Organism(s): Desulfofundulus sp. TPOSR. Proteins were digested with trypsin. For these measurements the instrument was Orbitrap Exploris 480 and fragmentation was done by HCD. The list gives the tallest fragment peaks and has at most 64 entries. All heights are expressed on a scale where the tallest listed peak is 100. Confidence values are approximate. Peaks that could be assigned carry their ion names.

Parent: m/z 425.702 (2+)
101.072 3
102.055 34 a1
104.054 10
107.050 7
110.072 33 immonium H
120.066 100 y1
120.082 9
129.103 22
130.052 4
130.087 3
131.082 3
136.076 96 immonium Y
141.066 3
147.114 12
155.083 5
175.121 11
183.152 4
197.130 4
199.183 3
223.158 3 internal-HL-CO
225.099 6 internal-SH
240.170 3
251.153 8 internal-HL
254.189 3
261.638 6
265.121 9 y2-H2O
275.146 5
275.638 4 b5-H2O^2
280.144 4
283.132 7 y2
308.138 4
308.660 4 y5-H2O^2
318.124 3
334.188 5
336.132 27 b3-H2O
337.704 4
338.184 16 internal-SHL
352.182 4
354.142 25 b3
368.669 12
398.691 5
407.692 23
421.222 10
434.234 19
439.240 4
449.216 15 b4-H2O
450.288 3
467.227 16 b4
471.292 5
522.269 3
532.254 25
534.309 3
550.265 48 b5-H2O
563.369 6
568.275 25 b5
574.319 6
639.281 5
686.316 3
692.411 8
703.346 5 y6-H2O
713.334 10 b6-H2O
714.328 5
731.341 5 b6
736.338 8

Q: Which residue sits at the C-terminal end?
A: T, threonine.

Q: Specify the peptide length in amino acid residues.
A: Length: 7 residues.

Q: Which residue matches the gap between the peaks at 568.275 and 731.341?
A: Gap: 163.066 | Match: tyrosine (Y) | Residue mass: 163.063

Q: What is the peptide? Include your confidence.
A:
1) ESHLTYT (95%)

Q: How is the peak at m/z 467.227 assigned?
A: The identity of the m/z 467.227 peak is b4: the first 4 residues (ESHL), charge 1+.

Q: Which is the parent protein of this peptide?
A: DUF1015 family protein (GFC01_14640, A0A6N7ITR5, Desulfofundulus thermobenzoicus), residues 452 to 458 (not unique: other genes encoding it, 1).